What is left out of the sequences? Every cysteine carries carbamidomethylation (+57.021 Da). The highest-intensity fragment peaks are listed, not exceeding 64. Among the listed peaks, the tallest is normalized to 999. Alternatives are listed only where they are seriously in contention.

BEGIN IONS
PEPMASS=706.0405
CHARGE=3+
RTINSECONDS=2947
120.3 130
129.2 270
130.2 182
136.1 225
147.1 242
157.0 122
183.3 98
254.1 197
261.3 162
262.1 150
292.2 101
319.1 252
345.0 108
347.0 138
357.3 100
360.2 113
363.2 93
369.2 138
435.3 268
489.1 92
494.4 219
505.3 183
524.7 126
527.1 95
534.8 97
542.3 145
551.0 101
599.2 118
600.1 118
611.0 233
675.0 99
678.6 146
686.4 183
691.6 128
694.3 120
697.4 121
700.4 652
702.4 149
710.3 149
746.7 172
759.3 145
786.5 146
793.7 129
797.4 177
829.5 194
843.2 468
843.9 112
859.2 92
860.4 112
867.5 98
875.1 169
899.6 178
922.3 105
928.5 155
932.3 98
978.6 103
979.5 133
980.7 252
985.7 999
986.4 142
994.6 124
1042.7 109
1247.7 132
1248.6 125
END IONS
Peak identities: y1 +K (147.1); y2 +D (262.1); y3 +G (319.1); y7(2+) (357.3); y8(2+) +R (435.3); y18(2+) (980.7); b2 +RP (254.1); b3 +D (369.2); b6 +IEV (710.3); b12(2+) (702.4); b14(2+) +PA (786.5); b15(2+) +L (843.2); b16(2+) +I (899.6); b18(2+) +GD (985.7); prec-H2O(3+) (700.4); immonium Y (136.1)
Rank 1: RPDIEVTYASDRPALIGDK - 99%
Formula: C92H150N26O31
Calculated mass: 2115.0960 Da
Bond coverage: 11 of 18
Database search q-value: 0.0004

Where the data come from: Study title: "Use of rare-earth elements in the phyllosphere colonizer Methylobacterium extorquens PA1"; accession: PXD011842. Derived from Methylorubrum extorquens PA1. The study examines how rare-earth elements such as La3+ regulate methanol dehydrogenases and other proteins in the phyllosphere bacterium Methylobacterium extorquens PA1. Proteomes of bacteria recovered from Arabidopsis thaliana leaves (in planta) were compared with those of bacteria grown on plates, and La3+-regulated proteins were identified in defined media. Protease: trypsin. The measurements used Orbitrap Fusion as the mass spectrometer and HCD for fragmentation. MS2 resolution: low (0.5 m/z tolerance).